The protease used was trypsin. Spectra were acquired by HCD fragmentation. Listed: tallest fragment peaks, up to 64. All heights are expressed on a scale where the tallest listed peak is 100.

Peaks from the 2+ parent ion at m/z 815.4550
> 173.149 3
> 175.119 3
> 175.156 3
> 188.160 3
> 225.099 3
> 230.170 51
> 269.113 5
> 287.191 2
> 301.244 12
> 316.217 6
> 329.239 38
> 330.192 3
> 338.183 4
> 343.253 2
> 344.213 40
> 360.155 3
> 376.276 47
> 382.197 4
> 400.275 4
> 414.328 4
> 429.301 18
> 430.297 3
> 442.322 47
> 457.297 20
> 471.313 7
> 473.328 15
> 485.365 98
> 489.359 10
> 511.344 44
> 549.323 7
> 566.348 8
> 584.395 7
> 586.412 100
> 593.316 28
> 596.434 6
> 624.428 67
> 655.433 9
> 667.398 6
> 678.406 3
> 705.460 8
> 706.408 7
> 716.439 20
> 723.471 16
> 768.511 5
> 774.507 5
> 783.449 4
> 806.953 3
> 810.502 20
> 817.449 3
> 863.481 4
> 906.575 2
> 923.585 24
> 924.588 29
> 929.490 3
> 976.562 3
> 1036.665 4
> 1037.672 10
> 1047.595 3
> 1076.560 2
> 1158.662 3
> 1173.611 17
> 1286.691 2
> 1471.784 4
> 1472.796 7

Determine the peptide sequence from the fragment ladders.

Neutral precursor mass: 1628.895 Da, from m/z 815.4550 at charge 2+.

From the C-terminus, the y series, with water plus one proton (19.018) as its origin:
y1 376.276: +357.258 = K(+229.16)
y2 566.348: +190.072 = W(+3.99)
y3 667.398: +101.050 = T
y5 929.490: +262.092 = possibly D + F, or M + M
y6 1076.560: +147.070 = F
y7 1173.611: +97.051 = P
y8 1286.691: +113.080 = L/I
Last y ion to whole peptide (MH+): 343.21 = N with the terminal +229.16

b ions, from the N-terminus, starting at a proton (1.007):
b1 344.213: +343.206 = N with the terminal +229.16
b2 457.297: +113.084 = L/I

Reading, N- to C-terminus: (+229.16)-NLPF[gap 262.092]TW(+3.99)K(+229.16) (unresolved stretches are given as masses). Mass does not tell L from I, so L stands for either.

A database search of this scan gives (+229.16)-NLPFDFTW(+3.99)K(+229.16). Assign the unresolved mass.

The gap of 262.092 is DF, calculated 262.095.
Whole peptide: calculated 1628.897 Da, measured 1628.895.

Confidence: 0.90
Ion assignments: 230.170 [tag ion], 376.276 [y1+], 344.213 [b1+], 457.297 [b2+], 429.301 [a2+], 1173.611 [y7+], 566.348 [y2+], 549.323 [y2-NH3+], 667.398 [y3+], 316.217 [a1+], 929.490 [y5+], 1076.560 [y6+], 1286.691 [y8+]